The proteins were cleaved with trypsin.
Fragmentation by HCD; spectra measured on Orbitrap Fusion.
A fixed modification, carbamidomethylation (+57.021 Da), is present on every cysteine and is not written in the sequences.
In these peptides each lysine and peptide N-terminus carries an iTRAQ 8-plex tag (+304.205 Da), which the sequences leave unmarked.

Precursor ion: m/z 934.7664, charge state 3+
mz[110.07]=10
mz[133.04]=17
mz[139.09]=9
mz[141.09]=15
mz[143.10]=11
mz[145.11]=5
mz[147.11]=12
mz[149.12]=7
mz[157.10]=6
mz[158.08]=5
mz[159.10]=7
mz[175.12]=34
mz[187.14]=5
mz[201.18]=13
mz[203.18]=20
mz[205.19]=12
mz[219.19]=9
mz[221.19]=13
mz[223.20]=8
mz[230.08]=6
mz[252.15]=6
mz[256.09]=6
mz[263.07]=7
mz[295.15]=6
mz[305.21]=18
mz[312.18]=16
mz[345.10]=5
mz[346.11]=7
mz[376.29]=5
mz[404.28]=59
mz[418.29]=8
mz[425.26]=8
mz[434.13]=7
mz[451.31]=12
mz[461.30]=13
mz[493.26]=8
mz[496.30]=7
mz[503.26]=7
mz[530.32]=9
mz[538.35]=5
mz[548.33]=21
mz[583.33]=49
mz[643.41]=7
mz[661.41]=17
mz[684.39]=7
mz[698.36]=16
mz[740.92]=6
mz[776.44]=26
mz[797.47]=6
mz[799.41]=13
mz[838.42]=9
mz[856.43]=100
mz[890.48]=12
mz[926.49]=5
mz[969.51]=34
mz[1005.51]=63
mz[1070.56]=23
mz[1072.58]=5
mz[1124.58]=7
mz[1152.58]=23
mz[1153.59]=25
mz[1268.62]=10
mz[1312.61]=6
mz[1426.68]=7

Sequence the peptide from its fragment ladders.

Since the precursor at m/z 934.7664 has charge 3+, its neutral mass is 2801.277 Da.

We read the y series from the C-terminus, starting from water plus a proton (19.018):
y1 175.12: +156.10 = R
y2 312.18: +137.06 = H
y3 425.26: +113.08 = L/I
y4 496.30: +71.04 = A
y5 583.33: +87.03 = S
y6 698.36: +115.03 = D
y7 799.41: +101.05 = T
y8 856.43: +57.02 = G
y9 969.51: +113.08 = L/I
y10 1070.56: +101.05 = T
Delta mass, final y ion to intact peptide (MH+): 1731.72 = residues not identified by this step

b series read N-terminus first; origin at a proton (1.007):
b1 404.28: +403.27 = V with the terminal +304.21
b2 461.30: +57.02 = G
b3 548.33: +87.03 = S
b4 661.41: +113.08 = L/I
b5 776.44: +115.03 = D
b6 890.48: +114.04 = N
b7 1005.51: +115.03 = D
b8 1152.58: +147.07 = F
b9 1312.61: +160.03 = C(+57.02)

b 1312.61 plus y 1070.56 differs from the neutral mass plus two protons by 420.12 = residues not identified by this step

Putting the steps together: VGSLDNDFC[gap 420.12]TLGTDSALHR. This is not a full sequence. L = Leu or Ile.

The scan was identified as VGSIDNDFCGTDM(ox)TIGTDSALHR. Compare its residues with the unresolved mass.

- GTDM(ox): calculated 420.131, observed 420.12
Calculated mass 2801.290 Da; observed 2801.277 Da.

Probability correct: 99%
Matched peaks:
ion	m/z
y(1) +R	175.12
y(2) +H	312.18
y(3) +L	425.26
y(4) +A	496.30
y(5) +S	583.33
y(6) +D	698.36
y(7) +T	799.41
y(8) +G	856.43
y(9) +I	969.51
y(10) +T	1070.56
b(1) +V	404.28
b(2) +G	461.30
b(3) +S	548.33
b(4) +I	661.41
b(5) +D	776.44
b(6) +N	890.48
b(7) +D	1005.51
b(8) +F	1152.58
b(9) +C	1312.61
y(2)-17	295.15
y(8)-18	838.42
y(12)-64	1268.62
y(14)-64	1426.68
b(3)-18	530.32
b(4)-18	643.41
a(1)	376.29
a(8)	1124.58
int. DN	230.08
int. DM(ox)	263.07
int. DND	345.10
int. CGTD	434.13
immonium H	110.07
immonium C(cam)	133.04
b(8)+i	1153.59